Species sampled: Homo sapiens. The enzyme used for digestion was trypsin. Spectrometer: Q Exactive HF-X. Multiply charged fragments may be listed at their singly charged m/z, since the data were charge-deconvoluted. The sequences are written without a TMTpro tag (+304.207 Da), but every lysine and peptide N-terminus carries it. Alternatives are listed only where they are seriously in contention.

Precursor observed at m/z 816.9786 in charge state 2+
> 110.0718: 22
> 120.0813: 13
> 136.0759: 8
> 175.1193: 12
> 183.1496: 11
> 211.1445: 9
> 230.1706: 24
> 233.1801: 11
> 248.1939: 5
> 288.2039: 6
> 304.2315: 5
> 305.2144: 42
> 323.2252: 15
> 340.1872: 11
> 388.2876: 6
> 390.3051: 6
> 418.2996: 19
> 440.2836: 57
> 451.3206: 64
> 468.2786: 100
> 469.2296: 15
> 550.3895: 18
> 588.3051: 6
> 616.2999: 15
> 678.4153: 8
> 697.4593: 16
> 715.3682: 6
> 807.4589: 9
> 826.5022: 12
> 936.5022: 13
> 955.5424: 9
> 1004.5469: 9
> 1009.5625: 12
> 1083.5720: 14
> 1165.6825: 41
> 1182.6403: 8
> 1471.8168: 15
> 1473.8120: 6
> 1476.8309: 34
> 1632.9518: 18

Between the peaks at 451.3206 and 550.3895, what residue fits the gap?
Measured gap 99.0689 versus residue mass 99.0684: a match to valine (V).

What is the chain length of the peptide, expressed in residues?
Its length is 8 residues.

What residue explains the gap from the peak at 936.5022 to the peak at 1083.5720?
The distance between the peaks is 147.0698, which fits the residue mass of phenylalanine (F), 147.0684.

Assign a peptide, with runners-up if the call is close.
YPLEEFVK
Certainty: almost certain

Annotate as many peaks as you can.
F immonium 120.0813 | Y immonium 136.0759 | int(PL-CO) 183.1496 | int(PL) 211.1445 | cleaved tag 305.2144 | int(PLE) 340.1872 | a(1) 440.2836 | y(1) 451.3206 | b(1) 468.2786 | int(PLEE) 469.2296 | y(2) 550.3895 | int(PLEEF) 616.2999 | b(3) 678.4153 | y(3) 697.4593 | int(PLEEFV) 715.3682 | b(4) 807.4589 | y(4) 826.5022 | b(5) 936.5022 | y(5) 955.5424 | b(6) 1083.5720 | y(7) 1165.6825 | b(7) 1182.6403 | parent 1632.9518

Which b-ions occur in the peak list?
b1, b3, b4, b5, b6 and b7.

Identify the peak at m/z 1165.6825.
m/z 1165.6825 is labelled y(7), which refers to the last 7 residues (PLEEFVK), charge 1+.